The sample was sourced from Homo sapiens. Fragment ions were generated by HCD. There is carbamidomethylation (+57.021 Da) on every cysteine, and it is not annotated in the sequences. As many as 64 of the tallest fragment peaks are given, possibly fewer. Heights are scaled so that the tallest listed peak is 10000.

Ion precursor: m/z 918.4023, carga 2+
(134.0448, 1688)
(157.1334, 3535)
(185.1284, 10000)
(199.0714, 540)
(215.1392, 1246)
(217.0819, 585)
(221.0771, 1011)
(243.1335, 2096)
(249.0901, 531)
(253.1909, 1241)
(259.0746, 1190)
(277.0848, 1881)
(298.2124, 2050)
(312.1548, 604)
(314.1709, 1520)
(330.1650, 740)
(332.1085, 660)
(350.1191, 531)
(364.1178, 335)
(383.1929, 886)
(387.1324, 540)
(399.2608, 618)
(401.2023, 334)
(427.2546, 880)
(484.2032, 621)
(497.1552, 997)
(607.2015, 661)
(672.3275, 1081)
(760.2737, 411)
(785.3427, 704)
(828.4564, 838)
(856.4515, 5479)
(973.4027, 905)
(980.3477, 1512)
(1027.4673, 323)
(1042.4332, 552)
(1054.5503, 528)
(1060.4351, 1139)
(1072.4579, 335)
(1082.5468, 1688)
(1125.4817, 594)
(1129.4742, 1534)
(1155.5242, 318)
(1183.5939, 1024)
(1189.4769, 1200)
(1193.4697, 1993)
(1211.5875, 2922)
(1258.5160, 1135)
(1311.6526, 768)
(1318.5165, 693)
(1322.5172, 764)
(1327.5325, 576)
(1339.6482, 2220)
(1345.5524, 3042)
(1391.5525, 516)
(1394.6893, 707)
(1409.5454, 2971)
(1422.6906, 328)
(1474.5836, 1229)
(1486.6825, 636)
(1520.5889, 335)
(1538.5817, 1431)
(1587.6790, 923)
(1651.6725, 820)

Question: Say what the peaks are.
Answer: y1 134.0448 | y2 221.0771 | y3 350.1191 | y4 497.1552 | y8 980.3477 | y10 1193.4697 | y11 1322.5172 | y12 1409.5454 | y13 1538.5817 | y14 1651.6725 | b2 185.1284 | b3 298.2124 | b4 427.2546 | b8 856.4515 | b10 1082.5468 | b11 1211.5875 | b12 1339.6482 | b13 1486.6825 | y3-H2O 332.1085 | y5-H2O 607.2015 | y9-CH4SO 1072.4579 | y10-CH4SO 1129.4742 | y11-CH4SO 1258.5160 | y12-CH4SO 1345.5524 | y13-CH4SO 1474.5836 | y13-H2O 1520.5889 | y14-CH4SO 1587.6790 | b13-CH4SO 1422.6906 | a2 157.1334 | a4 399.2608 | a8 828.4564 | a10 1054.5503 | a11 1183.5939 | a12 1311.6526 | int ES-H2O 199.0714 | int LE-CO 215.1392 | int ES 217.0819 | int LE 243.1335 | int M[+15.9949]E-CO 249.0901 | int M[+15.9949]E-H2O 259.0746 | int M[+15.9949]E 277.0848 | int LES-H2O 312.1548 | int ALE 314.1709 | int LES 330.1650 | int M[+15.9949]ES 364.1178 | int ALES 401.2023 | int PEEQ 484.2032

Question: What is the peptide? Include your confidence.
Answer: IALESEGRPEEQM[+15.9949]ESD [confident]

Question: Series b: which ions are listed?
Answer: b2, b3, b4, b8, b10, b11, b12 and b13.